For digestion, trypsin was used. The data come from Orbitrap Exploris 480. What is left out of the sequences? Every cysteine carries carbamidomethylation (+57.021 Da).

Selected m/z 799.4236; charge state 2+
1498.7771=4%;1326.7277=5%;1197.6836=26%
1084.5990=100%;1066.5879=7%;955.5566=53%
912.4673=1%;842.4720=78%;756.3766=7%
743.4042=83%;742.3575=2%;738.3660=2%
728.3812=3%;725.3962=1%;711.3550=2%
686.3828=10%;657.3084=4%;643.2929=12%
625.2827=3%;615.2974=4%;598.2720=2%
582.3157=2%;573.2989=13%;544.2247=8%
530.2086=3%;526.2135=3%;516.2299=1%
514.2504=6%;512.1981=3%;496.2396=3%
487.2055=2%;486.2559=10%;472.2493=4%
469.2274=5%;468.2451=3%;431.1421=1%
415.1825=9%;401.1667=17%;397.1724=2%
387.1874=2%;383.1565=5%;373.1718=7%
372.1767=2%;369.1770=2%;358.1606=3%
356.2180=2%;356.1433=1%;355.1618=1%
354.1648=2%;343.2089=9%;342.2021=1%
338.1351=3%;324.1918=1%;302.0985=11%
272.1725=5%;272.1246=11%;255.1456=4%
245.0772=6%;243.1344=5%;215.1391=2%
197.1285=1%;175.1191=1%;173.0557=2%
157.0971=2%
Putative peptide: VGDEIEIVGLTEAPR [near certain, 99%]
Modified residues: none | Calculated monoisotopic mass: 1596.8359 Da | Precursor mass error: -2.0 ppm | Matched intensity: 92% | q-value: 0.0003 | Neutral mass: 1596.833 Da | Residues the ladder does not order: none
Annotated peaks: b_2 (157.10); int. GD (173.06); y_1 (175.12); int. LT-H2O (197.13); int. LT (215.14); int. EI (243.13); int. DE (245.08); y_2-NH3 (255.15); b_3 (272.12); y_2 (272.17); int. GDE (302.10); int. EIV-H2O (324.19); int. EIV (342.20); y_3 (343.21); int. EIE-H2O (354.16); int. IEI (356.22); int. DEI (358.16); int. EIE (372.18); a_4 (373.17); b_4-H2O (383.16); b_4 (401.17); int. GDEI (415.18); y_4 (472.25); a_5 (486.26); int. DEIE (487.21); b_5-H2O (496.24); b_5 (514.25); y_5 (573.30); a_6 (615.30); b_6-H2O (625.28); b_6 (643.29); y_6 (686.38); y_7-H2O (725.40); a_7 (728.38); b_7-H2O (738.37); y_7 (743.40); b_7 (756.38); y_8 (842.47); b_9 (912.47); y_9 (955.56); y_10-H2O (1066.59); y_10 (1084.60); y_11 (1197.68); y_12 (1326.73); y_14 (1498.78)